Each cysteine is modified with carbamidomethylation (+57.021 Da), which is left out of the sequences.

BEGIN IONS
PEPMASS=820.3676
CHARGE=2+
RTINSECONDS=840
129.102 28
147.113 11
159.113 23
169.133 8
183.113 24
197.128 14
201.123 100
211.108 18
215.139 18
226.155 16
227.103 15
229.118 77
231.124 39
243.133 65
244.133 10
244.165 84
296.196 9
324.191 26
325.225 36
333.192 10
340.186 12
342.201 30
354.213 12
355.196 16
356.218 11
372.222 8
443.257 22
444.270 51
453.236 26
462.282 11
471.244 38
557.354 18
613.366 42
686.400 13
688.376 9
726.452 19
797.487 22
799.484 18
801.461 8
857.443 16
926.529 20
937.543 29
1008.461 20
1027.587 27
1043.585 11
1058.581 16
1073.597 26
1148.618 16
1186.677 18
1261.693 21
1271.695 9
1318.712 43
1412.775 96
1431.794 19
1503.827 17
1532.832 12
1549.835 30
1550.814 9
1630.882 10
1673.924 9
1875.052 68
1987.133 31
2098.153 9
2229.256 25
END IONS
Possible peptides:
* SVGECVAFYYMWK: probable, 90%
Modified residues: only the fixed ones
Formula: C77H106N16O20S2
Calculated mass: 1638.7211 Da
Precursor error: -0.3 ppm
Bonds covered: 4 of 12
Neutral mass: 1638.721 Da
Peak labels: 129.10 -> y1-H2O, 147.11 -> y1, 159.11 -> a2, 244.13 -> b3, 333.19 -> y2, 1008.46 -> y7

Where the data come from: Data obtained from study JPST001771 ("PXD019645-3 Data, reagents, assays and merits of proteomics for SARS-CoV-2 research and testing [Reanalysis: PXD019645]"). Experimental condition: material: cells. Digest: trypsin. The measurements were made on Orbitrap Fusion Lumos.